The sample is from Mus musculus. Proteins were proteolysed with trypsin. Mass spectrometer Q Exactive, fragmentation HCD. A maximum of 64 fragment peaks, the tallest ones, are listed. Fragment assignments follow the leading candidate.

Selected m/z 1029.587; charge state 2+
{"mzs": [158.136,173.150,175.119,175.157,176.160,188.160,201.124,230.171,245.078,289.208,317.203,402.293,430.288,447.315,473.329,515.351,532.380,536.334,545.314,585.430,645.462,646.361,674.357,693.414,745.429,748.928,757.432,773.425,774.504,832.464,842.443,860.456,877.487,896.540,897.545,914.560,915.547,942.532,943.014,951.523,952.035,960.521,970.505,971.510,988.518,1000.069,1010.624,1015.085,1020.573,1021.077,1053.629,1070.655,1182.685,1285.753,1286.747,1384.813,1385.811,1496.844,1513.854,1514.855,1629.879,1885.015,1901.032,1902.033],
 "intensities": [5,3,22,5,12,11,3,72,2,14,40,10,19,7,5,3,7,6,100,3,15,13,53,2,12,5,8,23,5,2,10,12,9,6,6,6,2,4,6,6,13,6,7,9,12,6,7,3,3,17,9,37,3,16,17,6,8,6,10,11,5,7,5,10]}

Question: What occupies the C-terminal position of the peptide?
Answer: R = arginine.

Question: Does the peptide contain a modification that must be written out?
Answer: Yes, the peptide has a TMT 6/10/11-plex tag on the N-terminus and a TMT 6/10/11-plex tag on K13.

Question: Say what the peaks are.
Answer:
ion	m/z
b(3)	545.314
intact tag	230.171
b(4)	674.357
b(1)	317.203
y(7)	1070.655
b(5)	773.425
y(1)	175.119
b(2)	430.288
y(9) 13C	1286.747
parent-NH3²⁺	1021.077
y(9)	1285.753
y(3)	645.462
a(1)	289.208
a(4)	646.361
b(6)	860.456
b(7)	988.518
a(5)	745.429
y(11) 13C	1514.855
b(6)-H2O	842.443
a(2)	402.293
y(11)	1513.854
y(7)-NH3	1053.629
y(11)²⁺	757.432
y(10) 13C	1385.811
b(7)-H2O	970.505
y(2)	532.380
int PAQELK[TMT6plex] 13C	897.545
y(10)	1384.813
a(7)	960.521
int PAQELK[TMT6plex]	896.540
y(4)	774.504
b(13)²⁺	942.532
parent-H2O²⁺	1020.573
y(2)-NH3	515.351
int DE	245.078
a(6)	832.464

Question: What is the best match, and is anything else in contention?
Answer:
  [TMT6plex]-SLDEVSQPAQELK[TMT6plex]R, 99%

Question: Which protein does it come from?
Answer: Collagen alpha-3(VI) chain (Col6a3, E9PWQ3), residues 560 to 573.